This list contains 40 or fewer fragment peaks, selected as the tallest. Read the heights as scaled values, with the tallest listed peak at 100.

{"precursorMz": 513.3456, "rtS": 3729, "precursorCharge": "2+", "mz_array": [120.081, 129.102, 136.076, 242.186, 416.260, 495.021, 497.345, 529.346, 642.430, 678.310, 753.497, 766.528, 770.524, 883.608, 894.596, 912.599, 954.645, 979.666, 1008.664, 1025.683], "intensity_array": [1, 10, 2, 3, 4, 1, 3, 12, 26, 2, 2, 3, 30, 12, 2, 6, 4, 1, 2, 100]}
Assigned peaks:
416.260	y3
529.346	y4
642.430	y5
770.524	y6
883.608	y7
954.645	y8
497.345	b5
766.528	b7
894.596	b8
753.497	y6-NH3
1025.683	parent
242.186	internal-IK
Sequence: AAIKIIRQL 0.99
Chemical formula: C47H88N14O11
Calculated monoisotopic mass: 1024.6757 Da
Error: +0.9 ppm
Protein: Telomeric repeat-binding factor 2-interacting protein 1 (TERF2IP, Q9NYB0)
Organism: Homo sapiens
Residues the ladder does not order: none

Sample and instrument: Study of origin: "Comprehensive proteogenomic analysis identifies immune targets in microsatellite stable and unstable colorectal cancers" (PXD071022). The origin of the sample is Homo sapiens. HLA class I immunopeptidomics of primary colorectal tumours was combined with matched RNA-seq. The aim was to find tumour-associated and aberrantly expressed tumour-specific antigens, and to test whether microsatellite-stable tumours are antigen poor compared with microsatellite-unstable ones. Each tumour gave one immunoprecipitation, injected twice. Recorded for this sample: material: primary tumor tissue (colon); clinical group: colorectal adenocarcinoma; extract: HLA class I peptides (W6/32 immunoprecipitation). Enzyme field: none; sample not digested. Mass spectrometer used: Orbitrap Ascend.